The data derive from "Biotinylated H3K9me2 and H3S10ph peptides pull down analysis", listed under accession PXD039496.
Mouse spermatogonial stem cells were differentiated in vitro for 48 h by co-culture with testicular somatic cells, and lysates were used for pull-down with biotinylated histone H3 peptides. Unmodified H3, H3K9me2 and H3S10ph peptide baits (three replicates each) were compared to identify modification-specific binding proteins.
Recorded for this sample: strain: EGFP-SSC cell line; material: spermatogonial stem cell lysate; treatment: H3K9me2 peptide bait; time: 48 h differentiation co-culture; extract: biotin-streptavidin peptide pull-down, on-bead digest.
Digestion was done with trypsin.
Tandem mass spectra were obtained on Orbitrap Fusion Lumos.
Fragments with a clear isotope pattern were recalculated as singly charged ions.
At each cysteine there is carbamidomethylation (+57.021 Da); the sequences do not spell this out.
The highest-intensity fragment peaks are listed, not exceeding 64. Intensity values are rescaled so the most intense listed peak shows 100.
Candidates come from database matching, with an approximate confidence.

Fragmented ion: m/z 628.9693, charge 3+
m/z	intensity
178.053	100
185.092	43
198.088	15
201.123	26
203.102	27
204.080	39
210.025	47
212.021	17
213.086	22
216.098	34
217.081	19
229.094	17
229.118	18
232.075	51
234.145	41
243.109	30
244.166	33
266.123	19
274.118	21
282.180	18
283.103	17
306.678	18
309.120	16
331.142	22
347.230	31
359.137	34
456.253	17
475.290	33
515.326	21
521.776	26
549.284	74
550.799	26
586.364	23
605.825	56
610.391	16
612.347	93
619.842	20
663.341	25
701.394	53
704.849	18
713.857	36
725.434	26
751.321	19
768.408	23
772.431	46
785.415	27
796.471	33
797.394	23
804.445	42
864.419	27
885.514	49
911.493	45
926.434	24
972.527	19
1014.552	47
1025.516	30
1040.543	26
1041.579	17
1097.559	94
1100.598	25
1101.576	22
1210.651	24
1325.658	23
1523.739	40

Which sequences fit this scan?
* ETNNTDLGEDAIHQLSK - 99%

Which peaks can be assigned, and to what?
203.102 a2, 213.086 b2-H2O, 234.145 y2, 306.678 y5^2+, 347.230 y3, 456.253 y8^2+, 475.290 y4, 549.284 y10^2+, 605.825 y11^2+, 612.347 y5, 663.341 y12^2+, 704.849 y13-H2O^2+, 713.857 y13^2+, 725.434 y6, 796.471 y7, 911.493 y8, 1040.543 y9, 1097.559 y10, 1210.651 y11, 1325.658 y12, 1523.739 y14-NH3

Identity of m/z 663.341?
The ion observed at m/z 663.341 is y12^2+. It represents the last 12 residues (DLGEDAIHQLSK), charge 2+.

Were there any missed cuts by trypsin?
The peptide contains none.

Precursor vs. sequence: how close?
Since the calculated m/z is 628.9693, the error works out to 0.0 ppm.